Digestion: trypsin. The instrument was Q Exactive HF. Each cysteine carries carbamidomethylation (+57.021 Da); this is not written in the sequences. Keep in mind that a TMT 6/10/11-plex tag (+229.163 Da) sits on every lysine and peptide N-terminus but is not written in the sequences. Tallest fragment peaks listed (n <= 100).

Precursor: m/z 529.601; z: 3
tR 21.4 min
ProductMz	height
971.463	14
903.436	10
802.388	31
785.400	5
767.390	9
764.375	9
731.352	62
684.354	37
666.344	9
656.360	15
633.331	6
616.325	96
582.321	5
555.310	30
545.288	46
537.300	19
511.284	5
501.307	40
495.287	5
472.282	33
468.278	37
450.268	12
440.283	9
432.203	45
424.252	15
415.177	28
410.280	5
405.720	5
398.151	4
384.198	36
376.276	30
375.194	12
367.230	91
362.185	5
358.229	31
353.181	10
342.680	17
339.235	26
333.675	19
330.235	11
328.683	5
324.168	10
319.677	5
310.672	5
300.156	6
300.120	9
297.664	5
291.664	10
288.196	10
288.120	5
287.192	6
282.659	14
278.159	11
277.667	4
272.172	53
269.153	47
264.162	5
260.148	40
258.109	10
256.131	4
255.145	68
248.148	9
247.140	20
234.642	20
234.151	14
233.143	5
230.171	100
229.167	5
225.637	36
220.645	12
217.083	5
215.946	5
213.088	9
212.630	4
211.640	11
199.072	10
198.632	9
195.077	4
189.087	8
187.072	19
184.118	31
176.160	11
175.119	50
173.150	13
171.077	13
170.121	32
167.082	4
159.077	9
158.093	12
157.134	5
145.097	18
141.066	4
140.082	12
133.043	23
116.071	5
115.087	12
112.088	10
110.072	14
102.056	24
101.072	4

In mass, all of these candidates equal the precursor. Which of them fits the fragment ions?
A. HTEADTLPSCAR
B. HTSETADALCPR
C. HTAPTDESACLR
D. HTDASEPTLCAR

Final answer: B, HTSETADALCPR.

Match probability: 0.99
Explained peaks:
y1 175.119
y2 272.172
y3 432.203
y4 545.288
y5 616.325
y6 731.352
y7 802.388
y8 903.436
b1 367.230
b1(2+) 184.118
b2 468.278
b2(2+) 234.642
b3 555.310
b3(2+) 278.159
b4 684.354
b4(2+) 342.680
b5 785.400
b7 971.463
y1-NH3 158.093
y2-NH3 255.145
y3-NH3 415.177
y5-NH3(2+) 300.156
b2-H2O 450.268
b2-H2O(2+) 225.637
b3-H2O 537.300
b3-H2O(2+) 269.153
b4-H2O 666.344
b4-H2O(2+) 333.675
b5-H2O 767.390
b5-H2O(2+) 384.198
a1 339.235
a2 440.283
a4 656.360
int(AD-CO) 159.077
int(TS-H2O) 171.077
int(AD) 187.072
int(TS) 189.087
int(SE-H2O) 199.072
int(SE) 217.083
int(ADA) 258.109
int(TAD) 288.120
imm(E) 102.056
imm(H) 110.072
imm(R-NH3) 112.088
imm(C(cam)) 133.043
whole tag 230.171